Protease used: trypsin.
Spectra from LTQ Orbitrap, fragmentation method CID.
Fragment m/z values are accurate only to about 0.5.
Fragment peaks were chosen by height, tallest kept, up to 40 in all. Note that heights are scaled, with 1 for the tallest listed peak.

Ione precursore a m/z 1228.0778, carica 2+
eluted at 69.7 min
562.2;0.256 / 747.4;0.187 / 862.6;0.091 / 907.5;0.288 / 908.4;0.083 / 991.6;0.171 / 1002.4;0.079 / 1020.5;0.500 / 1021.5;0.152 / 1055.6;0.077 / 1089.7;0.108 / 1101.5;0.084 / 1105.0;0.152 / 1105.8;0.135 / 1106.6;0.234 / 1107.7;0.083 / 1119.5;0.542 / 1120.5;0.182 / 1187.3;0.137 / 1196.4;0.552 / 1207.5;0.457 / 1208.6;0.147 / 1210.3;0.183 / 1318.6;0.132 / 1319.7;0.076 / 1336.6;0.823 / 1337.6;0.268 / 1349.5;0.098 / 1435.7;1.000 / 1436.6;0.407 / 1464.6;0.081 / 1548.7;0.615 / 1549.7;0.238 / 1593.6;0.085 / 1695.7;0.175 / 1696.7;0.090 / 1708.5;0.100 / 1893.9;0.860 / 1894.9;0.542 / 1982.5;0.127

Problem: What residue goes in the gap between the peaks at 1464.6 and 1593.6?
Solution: The gap comes to 129.0. The residue that fits is glutamate (E), residue mass 129.0.

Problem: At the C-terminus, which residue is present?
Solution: The residue is lysine (K).

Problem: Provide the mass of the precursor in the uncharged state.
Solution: 2454.141 Da, found by subtracting 1.00728 from the m/z and multiplying the difference by 2.

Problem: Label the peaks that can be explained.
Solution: [(562.2, "b5"), (747.4, "y7"), (862.6, "y8"), (907.5, "b8"), (908.4, "b8 iso1"), (991.6, "y9"), (1002.4, "b9-H2O"), (1020.5, "b9"), (1021.5, "b9 iso1"), (1101.5, "b10-H2O"), (1105.0, "y20(2+)"), (1106.6, "y10"), (1107.7, "y10 iso1"), (1119.5, "b10"), (1120.5, "b10 iso1"), (1207.5, "y11"), (1208.6, "y11 iso1"), (1318.6, "y12-H2O"), (1336.6, "y12"), (1337.6, "y12 iso1"), (1349.5, "b12"), (1435.7, "y13"), (1436.6, "y13 iso1"), (1464.6, "b13"), (1548.7, "y14"), (1549.7, "y14 iso1"), (1593.6, "b14"), (1695.7, "y15"), (1696.7, "y15 iso1"), (1893.9, "y17"), (1894.9, "y17 iso1")]

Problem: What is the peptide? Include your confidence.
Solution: M(+15.99)VAEDPTFIVETDEDSGETILK (0.99)

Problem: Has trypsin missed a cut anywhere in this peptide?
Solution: No site was missed.

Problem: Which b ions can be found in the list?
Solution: b5, b8, b9, b10, b12, b13 and b14.

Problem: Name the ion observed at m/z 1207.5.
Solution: At m/z 1207.5 the ion is y11, which denotes the last 11 residues (TDEDSGETILK), charge 1+.

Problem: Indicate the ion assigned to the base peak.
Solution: The peak at m/z 1435.7 is y13: the last 13 residues (VETDEDSGETILK), charge 1+.